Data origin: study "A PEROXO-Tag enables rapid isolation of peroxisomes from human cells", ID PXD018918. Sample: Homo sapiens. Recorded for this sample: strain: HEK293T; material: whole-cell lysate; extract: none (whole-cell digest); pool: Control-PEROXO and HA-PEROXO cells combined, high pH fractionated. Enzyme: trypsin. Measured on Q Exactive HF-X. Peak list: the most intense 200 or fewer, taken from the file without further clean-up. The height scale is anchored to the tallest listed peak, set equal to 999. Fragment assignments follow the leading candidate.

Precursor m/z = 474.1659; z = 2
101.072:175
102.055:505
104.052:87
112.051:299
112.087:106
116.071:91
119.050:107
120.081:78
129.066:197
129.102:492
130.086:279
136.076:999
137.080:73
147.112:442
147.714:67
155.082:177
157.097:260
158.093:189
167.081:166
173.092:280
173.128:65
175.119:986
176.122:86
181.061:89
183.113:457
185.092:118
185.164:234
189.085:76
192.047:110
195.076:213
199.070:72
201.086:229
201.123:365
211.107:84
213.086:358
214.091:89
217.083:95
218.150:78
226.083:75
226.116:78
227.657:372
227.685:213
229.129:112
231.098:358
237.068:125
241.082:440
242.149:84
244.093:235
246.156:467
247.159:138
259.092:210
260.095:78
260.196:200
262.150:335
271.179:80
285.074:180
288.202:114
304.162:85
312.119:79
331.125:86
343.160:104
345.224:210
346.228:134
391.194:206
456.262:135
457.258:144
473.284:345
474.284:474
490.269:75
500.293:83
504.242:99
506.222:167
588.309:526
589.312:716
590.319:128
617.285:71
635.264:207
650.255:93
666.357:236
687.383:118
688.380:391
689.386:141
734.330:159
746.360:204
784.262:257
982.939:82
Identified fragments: 175.119 = y1 +R, 262.150 = y2 +S, 391.194 = y3 +E, 506.222 = y4 +D, 635.264 = y5 +E, 784.262 = y6 +C[+45.9877], 158.093 = y1-NH3, 285.074 = a2, 102.055 = imm(E), 112.087 = imm(R-NH3), 136.076 = imm(Y), 137.080 = imm(Y) isotope, 176.122 = y1 isotope
Potential peptides:
#1 YC[+45.9877]EDESR - 99%
Modifications: methylthio (MMTS) blocking on C2
Elemental formula: C36H54N10O16S2
Precursor mass error: +1.2 ppm
Intensity explained: 23%
Cleavages seen: 6 of 6
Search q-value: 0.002
Source protein: Symplekin (SYMPK, Q92797)
Neutral mass: 946.317 Da